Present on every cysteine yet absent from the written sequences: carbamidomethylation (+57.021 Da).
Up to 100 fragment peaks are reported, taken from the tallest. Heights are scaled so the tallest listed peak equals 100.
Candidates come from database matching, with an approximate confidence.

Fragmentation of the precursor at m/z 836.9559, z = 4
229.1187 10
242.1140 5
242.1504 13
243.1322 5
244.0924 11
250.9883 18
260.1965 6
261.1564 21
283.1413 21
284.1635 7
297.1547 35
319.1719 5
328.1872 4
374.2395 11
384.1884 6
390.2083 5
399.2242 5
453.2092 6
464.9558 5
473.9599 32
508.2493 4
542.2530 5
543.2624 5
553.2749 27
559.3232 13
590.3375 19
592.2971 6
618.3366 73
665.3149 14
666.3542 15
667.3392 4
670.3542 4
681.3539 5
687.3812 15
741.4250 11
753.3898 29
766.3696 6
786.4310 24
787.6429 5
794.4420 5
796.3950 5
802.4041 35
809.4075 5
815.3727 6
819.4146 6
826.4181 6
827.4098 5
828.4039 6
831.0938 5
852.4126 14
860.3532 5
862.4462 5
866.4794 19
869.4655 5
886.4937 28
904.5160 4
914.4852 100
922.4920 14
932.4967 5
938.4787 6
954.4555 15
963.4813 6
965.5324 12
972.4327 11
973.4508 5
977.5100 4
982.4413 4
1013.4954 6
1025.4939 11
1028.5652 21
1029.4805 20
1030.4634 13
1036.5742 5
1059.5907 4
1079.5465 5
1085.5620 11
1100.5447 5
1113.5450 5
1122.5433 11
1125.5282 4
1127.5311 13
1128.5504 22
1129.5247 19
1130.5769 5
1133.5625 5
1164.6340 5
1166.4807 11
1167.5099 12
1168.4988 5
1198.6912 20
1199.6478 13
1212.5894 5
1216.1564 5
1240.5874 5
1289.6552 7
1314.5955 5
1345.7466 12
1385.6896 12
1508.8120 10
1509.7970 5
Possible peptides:
#1 RFQSVPAQPGQTSPLLQYFGILLDQGQLNK selected as M+1 (likely, 70%)
#2 RFQSVPAQPGQ(deam)TSPLLQYFGILLDQGQLNK (long shot, 15%)
#3 another sequence or form (long shot, 15%)
Measured neutral mass: 3343.794 Da (M+1 peak)
Explained peaks, assuming the first:
b8 914.49
b5 618.34
internal-PAQ 297.15
y7 802.40
a8 886.49
b7 786.43
y9 1028.57
y2 261.16
internal-QPG 283.14
y11 1198.69
y15-H2O^2 866.48
a5 590.34
y6 687.38
y5 559.32
y12 1345.75
y3 374.24
y13 1508.81
internal-PGQT 384.19
internal-TSPL 399.22
y6-NH3 670.35

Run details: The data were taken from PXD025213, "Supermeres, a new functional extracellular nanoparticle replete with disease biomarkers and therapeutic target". The sample material stems from Homo sapiens. Protein digestion was performed with trypsin. Instrument and fragmentation method: Q Exactive Plus, HCD.